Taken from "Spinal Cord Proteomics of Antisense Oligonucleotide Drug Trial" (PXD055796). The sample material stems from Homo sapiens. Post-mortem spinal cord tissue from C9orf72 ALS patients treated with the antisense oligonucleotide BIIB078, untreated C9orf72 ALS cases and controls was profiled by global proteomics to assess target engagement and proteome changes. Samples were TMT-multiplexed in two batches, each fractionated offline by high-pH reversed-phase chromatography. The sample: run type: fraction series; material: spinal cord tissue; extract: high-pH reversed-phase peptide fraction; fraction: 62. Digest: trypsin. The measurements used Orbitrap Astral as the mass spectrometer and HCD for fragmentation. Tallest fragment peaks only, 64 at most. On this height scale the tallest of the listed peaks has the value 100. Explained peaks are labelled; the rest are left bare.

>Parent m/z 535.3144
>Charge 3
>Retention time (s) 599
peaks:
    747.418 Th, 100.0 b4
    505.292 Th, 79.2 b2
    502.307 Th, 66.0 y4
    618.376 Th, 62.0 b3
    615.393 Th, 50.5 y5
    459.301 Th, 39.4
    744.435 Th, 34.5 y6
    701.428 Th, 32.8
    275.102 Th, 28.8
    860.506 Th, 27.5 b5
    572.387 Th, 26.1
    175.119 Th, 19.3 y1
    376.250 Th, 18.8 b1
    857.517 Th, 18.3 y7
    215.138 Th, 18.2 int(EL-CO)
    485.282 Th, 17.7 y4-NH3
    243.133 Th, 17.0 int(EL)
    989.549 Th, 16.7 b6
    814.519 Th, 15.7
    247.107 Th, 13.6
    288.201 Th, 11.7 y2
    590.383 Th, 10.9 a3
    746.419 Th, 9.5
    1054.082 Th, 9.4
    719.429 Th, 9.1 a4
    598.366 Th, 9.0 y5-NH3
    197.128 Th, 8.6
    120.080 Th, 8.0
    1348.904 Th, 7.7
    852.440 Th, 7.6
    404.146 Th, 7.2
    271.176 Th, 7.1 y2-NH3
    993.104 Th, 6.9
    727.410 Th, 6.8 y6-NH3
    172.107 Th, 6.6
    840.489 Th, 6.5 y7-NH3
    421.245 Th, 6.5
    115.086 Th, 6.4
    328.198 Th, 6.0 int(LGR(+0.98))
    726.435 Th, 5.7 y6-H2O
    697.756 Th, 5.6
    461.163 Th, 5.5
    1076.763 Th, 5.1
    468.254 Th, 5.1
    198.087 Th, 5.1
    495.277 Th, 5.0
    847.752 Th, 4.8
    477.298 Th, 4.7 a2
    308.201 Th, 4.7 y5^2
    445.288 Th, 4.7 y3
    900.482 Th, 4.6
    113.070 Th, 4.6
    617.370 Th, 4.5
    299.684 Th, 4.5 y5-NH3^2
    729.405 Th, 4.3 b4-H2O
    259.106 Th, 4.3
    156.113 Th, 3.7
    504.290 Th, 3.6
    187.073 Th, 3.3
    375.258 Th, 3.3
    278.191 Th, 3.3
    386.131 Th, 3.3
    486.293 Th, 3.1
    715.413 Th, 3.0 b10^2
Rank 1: (+304.21)-AELELELGR(+0.98)IR (prob. 0.90)
Chemical formula: C64[13C]7H123N17[15N]2O22
Calculated monoisotopic mass: 1602.9266 Da
Error: -3.2 ppm
Intensity explained: 67%
Backbone bonds with an ion: 10 of 10
Species: Homo sapiens
Stretches of unproven order: none